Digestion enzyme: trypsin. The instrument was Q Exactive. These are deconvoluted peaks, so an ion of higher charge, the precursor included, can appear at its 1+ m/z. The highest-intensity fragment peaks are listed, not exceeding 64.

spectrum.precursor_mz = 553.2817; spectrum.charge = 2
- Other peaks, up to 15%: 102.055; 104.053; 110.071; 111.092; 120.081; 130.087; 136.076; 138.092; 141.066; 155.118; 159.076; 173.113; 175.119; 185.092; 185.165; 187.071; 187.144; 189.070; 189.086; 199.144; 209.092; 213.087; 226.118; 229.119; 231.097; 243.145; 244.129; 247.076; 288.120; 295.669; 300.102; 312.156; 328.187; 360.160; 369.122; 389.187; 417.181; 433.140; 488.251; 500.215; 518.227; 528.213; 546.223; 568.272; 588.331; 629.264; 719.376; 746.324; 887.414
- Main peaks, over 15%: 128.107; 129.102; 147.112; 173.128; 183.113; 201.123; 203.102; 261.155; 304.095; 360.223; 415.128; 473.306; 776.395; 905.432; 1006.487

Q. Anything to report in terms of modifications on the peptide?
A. No modifications to list.

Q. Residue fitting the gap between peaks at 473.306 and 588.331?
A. Spacing 115.025 -> aspartate (D), residue mass 115.027.

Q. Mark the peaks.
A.
imm(E)	102.055
imm(M)	104.053
y1-H2O	129.102
y1-NH3	130.087
y1	147.112
internal EG-CO	159.076
a2	173.128
b2-H2O	183.113
internal EG	187.071
internal GM	189.070
b2	201.123
internal TE-CO	203.102
internal TE-H2O	213.087
internal DI	229.119
internal TE	231.097
y2-H2O	243.145
y2-NH3	244.129
internal MD	247.076
y2	261.155
internal TEG	288.120
internal GMD	304.095
b3-H2O	312.156
internal DIV	328.187
internal MDI	360.160
y3	360.223
internal GMDI	417.181
internal EGMD	433.140
y4	473.306
b5-H2O	500.215
b5	518.227
y5	588.331
y6	719.376
y7	776.395
y8	905.432
y9	1006.487

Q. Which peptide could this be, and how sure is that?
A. VTEGMDIVNK
Match probability: 99%

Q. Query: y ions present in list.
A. y1, y2, y3, y4, y5, y6, y7, y8 and y9.

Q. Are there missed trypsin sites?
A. It has none.

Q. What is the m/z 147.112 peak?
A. The identity of the m/z 147.112 peak is y1: the last residue (K), charge 1+.

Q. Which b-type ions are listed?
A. b2 and b5.